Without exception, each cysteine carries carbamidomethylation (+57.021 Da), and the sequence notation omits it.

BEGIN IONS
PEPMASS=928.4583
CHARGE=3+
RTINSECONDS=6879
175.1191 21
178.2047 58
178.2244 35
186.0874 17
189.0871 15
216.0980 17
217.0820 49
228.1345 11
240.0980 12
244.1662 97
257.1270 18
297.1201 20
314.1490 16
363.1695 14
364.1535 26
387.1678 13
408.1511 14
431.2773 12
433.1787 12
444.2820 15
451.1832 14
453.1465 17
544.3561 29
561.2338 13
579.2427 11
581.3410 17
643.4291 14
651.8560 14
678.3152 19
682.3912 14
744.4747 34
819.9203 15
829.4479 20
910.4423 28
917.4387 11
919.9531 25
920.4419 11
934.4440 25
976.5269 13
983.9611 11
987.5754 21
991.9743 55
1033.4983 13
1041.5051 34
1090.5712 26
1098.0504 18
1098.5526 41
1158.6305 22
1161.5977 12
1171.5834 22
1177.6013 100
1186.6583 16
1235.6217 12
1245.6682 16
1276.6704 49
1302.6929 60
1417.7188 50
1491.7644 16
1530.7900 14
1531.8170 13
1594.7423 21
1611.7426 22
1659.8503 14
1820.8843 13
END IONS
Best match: ANQQFLVYCEIDGSGNGWTVLQKR
Probability: 0.99
Precursor error: +1.2 ppm; Intensity explained: 39%; Neutral mass: 2782.353 Da
Fragment ions: 175.1191 y1, 186.0874 b2, 297.1201 b3-NH3, 314.1490 b3, 431.2773 y3, 453.1465 int YCE, 544.3561 y4, 643.4291 y5, 651.8560 y12++, 744.4747 y6, 910.4423 y16++, 987.5754 y8, 991.9743 y17++, 1041.5051 y18++, 1098.0504 y19++, 1098.5526 y19++ iso1, 1158.6305 y10, 1171.5834 y20++, 1235.6217 y21++, 1245.6682 y11, 1302.6929 y12, 1417.7188 y13, 1530.7900 y14, 1659.8503 y15
Another precursor seems to contribute: SEFSQVSNFFTHSLPK (2+, m/z 927.96): 217.0820 b2, 244.1662 y2, 364.1535 b3, 444.2820 y4, 451.1832 b4, 579.2427 b5, 581.3410 y5, 682.3912 y6, 976.5269 y8, 1090.5712 y9, 1177.6013 y10, 1276.6704 y11, 1491.7644 y13, 1611.7426 b14

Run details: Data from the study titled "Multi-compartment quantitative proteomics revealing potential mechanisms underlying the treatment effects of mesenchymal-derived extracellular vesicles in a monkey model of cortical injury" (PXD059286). Organism: Macaca mulatta. Recorded for this sample: material: depleted plasma; health: cortical injury of primary motor cortex; time: 14 days after injury (before second infusion). The proteins were cleaved with trypsin. MS instrument: Orbitrap Fusion Lumos | fragmentation: HCD.